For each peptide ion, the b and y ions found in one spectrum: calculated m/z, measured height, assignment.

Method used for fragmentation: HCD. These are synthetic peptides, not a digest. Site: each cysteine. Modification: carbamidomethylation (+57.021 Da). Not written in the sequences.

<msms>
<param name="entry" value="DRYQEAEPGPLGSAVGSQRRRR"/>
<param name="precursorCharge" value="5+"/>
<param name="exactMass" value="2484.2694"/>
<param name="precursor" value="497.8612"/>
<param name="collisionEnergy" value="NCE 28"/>
<x>175.119 272.135 282.132 346.654 382.172 410.569 435.199 446.693 448.264 480.615 499.622 531.973 543.324 574.987 598.666 615.350 671.892 692.300 720.419 748.929 763.337 892.380</x>
<rel>5 2 2 5 3 4 2 1 3 29 25 100 1 4 2 10 3 17 2 6 15 11</rel>
<ion>"y1" "b2" "b4(2+)" "b5(2+)" "b6(2+)" "y11(3+)" "b3" "b7(2+)" "y12(3+)" "y13(3+)" "y14(3+)" "y15(3+)" "y9(2+)" "y16(3+)" "y17(3+)" "y11(2+)" "y12(2+)" "b5" "y13(2+)" "y14(2+)" "b6" "b7"</ion>
</msms>

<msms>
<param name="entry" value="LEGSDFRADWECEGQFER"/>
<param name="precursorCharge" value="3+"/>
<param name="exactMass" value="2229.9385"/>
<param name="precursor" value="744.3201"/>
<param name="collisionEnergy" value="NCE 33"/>
<x>175.119 226.119 243.134 300.155 304.162 451.230 636.310 765.353 791.839 865.373 925.383 991.448 994.913 1054.426 1059.435 1240.505</x>
<rel>42 11 44 22 8 13 34 11 9 60 22 12 100 10 36 13</rel>
<ion>"y1" "y3(2+)" "b2" "b3" "y2" "y3" "y5" "y6" "y12(2+)" "y13(2+)" "y7" "b9" "y16(2+)" "y8" "y17(2+)" "y9"</ion>
</msms>

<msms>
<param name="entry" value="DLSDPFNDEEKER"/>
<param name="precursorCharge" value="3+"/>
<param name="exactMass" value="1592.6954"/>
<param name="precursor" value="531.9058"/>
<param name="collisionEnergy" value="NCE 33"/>
<x>175.119 229.118 281.153 304.162 316.150 345.674 403.188 431.177 432.257 460.209 533.744 561.299 582.270 639.784 675.298 683.299 690.342 805.369 919.412 1066.480 1163.533</x>
<rel>5 16 1 2 2 1 1 1 4 4 10 3 100 7 1 16 7 8 19 10 4</rel>
<ion>"y1" "b2" "y4(2+)" "y2" "b3" "y5(2+)" "y6(2+)" "b4" "y3" "y7(2+)" "y8(2+)" "y4" "y9(2+)" "y10(2+)" "b6" "y11(2+)" "y5" "y6" "y7" "y8" "y9"</ion>
</msms>